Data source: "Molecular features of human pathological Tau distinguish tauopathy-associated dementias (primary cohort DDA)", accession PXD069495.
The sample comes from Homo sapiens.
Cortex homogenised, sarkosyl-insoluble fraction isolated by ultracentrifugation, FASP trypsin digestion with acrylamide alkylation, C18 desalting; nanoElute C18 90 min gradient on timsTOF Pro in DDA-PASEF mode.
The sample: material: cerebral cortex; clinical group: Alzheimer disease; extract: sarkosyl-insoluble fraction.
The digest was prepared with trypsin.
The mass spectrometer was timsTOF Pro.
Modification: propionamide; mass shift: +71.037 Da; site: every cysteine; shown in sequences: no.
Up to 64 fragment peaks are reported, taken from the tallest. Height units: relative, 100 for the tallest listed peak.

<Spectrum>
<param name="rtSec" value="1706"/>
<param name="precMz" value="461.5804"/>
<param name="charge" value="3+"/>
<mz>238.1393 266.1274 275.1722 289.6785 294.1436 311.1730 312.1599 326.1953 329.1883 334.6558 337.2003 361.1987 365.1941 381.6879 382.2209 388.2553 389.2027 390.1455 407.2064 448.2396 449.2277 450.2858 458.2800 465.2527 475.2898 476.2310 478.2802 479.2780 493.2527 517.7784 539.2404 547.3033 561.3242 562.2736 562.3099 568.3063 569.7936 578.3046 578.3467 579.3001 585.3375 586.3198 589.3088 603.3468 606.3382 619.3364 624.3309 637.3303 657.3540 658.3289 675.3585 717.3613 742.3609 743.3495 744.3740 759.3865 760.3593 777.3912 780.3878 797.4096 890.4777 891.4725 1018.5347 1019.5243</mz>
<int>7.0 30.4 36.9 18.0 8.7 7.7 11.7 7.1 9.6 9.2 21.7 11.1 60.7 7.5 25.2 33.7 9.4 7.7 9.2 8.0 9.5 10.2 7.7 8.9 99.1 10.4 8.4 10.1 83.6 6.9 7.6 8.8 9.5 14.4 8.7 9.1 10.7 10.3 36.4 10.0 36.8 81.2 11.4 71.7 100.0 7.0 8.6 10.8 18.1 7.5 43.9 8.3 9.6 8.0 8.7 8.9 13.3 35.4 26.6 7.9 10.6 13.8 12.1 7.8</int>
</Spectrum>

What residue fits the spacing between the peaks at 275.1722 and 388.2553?
The two peaks differ by 113.0831; this matches leucine or isoleucine (L/I), residue mass 113.0841.

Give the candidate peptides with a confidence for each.
- GAVHQLCQSLAGK | 0.99

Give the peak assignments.
b6 = 606.3382; y5 = 475.2898; b5 = 493.2527; y6-NH3 = 586.3198; y6 = 603.3468; b4 = 365.1941; y3 = 275.1722; y6-H2O = 585.3375; a6 = 578.3467; y7 = 777.3912; y4 = 388.2553; int HQ = 266.1274; b7 = 780.3878; a4 = 337.2003; y7-NH3 = 760.3593; y9 = 1018.5347; b6-NH3 = 589.3088; y10-NH3^2+ = 569.7936; y8 = 890.4777; b5-NH3 = 476.2310; y10^2+ = 578.3046; y7^2+ = 389.2027; y7-H2O = 759.3865; int VHQL = 478.2802; int CQS = 390.1455; b7-H2O^2+ = 381.6879

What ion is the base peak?
The peak at m/z 606.3382 belongs to b6, i.e. the first 6 residues (GAVHQL), charge 1+.